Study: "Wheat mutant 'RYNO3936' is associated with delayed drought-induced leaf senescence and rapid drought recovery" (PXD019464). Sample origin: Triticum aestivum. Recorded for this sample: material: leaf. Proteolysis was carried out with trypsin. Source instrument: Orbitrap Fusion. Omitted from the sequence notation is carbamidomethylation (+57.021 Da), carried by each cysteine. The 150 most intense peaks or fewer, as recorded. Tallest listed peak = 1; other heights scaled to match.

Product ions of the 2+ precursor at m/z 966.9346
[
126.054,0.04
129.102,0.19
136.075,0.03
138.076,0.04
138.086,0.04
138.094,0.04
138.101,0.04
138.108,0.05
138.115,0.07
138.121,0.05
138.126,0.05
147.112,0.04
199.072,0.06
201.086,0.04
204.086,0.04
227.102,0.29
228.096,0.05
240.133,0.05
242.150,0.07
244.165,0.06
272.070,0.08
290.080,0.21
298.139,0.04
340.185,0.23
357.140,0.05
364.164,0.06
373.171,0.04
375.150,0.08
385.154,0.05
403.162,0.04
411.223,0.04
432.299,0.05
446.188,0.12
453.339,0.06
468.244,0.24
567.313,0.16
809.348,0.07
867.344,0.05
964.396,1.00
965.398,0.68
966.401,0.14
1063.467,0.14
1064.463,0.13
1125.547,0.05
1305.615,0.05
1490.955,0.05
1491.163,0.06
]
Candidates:
#1 ECLPELQVPGGCASACGK	probable
Calculated monoisotopic mass: 1931.8540 Da
Backbone bonds with an ion: 7 of 17
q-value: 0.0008
Stretches of unproven order: E1-C2, P4-Q7, G10-A15, C16-G17
Identified fragments: [(129.102, "y1-H2O"), (147.112, "y1"), (272.070, "b2-H2O"), (290.080, "b2"), (340.185, "int(LPE)"), (364.164, "y3"), (385.154, "b3-H2O"), (403.162, "b3"), (468.244, "int(PELQ)"), (567.313, "int(PELQV)"), (867.344, "y9"), (964.396, "y10"), (965.398, "y10 iso1"), (966.401, "y10 iso2"), (1063.467, "y11"), (1064.463, "y11 iso1")]